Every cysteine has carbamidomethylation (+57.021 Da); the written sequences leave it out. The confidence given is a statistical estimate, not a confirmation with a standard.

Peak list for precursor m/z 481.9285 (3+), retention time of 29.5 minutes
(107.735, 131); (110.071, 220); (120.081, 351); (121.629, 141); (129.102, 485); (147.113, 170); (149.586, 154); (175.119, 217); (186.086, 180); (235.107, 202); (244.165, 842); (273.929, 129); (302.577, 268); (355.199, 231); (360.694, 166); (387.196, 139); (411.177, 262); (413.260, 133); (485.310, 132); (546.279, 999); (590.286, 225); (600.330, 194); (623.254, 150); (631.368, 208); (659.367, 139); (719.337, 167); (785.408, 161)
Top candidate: ARNFGIGQDIQPK
Assignment confidence: confident
Mods: none | Monoisotopic mass: 1442.7630 Da | Explained intensity: 60% | Cleavages seen: 6 of 12 | Neutral mass: 1442.764 Da
Identified fragments: b5 546.279, y2 244.165, y1-H2O 129.102, immonium F 120.081, y3-NH3 355.199, a6 631.368, y5 600.330, int(GQ) 186.086, y1 147.113, y7 785.408, b6 659.367, y4 485.310

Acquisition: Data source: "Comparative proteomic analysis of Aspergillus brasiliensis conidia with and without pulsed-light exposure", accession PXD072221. Species: Aspergillus brasiliensis CBS 101740. Conditions of this sample: strain: CBS 101740; material: conidia; treatment: pulsed light; dose: 1.24 J/cm2. Proteolytic enzyme: trypsin. For these measurements the instrument was Q Exactive HF.